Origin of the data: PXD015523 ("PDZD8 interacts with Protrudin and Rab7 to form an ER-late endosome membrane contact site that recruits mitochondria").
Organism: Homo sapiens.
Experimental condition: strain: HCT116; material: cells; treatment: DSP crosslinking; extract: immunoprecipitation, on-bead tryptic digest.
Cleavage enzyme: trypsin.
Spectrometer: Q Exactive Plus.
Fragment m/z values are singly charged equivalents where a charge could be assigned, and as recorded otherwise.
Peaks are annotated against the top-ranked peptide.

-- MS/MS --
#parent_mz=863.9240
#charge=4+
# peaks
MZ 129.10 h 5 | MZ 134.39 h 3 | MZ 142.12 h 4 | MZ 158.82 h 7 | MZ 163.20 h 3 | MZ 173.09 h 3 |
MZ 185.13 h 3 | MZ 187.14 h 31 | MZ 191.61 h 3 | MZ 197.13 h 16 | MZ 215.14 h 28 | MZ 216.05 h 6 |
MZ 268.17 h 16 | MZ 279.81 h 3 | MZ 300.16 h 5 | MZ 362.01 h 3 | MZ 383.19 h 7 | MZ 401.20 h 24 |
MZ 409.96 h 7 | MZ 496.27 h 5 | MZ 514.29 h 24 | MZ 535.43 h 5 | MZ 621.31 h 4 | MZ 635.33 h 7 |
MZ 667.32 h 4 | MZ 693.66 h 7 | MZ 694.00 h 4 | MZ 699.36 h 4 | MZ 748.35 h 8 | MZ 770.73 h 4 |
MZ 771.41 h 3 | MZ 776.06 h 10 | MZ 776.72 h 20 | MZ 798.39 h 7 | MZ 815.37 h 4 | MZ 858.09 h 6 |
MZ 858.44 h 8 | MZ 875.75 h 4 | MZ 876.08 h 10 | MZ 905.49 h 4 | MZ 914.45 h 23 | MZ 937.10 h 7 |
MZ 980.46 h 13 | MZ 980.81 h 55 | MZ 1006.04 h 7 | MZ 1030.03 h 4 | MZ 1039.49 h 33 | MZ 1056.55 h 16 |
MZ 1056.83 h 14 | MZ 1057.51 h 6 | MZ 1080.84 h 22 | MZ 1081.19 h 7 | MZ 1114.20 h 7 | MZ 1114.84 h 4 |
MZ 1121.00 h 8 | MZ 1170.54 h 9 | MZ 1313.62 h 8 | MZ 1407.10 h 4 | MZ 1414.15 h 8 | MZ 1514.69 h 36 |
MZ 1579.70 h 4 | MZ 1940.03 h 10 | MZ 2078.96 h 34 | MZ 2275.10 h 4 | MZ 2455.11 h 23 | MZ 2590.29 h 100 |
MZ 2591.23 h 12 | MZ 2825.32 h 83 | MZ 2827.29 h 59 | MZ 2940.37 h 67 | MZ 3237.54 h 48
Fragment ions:
129.10 → y1-H2O
187.14 → a2
197.13 → b2-H2O
215.14 → b2
268.17 → b3-H2O
300.16 → int ADL
383.19 → b4-H2O
401.20 → b4
496.27 → b5-H2O
514.29 → b5
667.32 → y11(2+)
875.75 → y22(3+)
876.08 → y22(3+) iso1
980.46 → y25(3+)
1039.49 → y17(2+)
1121.00 → y18(2+)
1170.54 → y19(2+)
2455.11 → y20
First choice: ITADLLSNGIDVYPQKEFDEDSEDRLVNEK
Certainty: 90%
Mods: none
Calculated mass: 3451.6631 Da
Explained intensity: 25%
Bonds covered: 9 of 29
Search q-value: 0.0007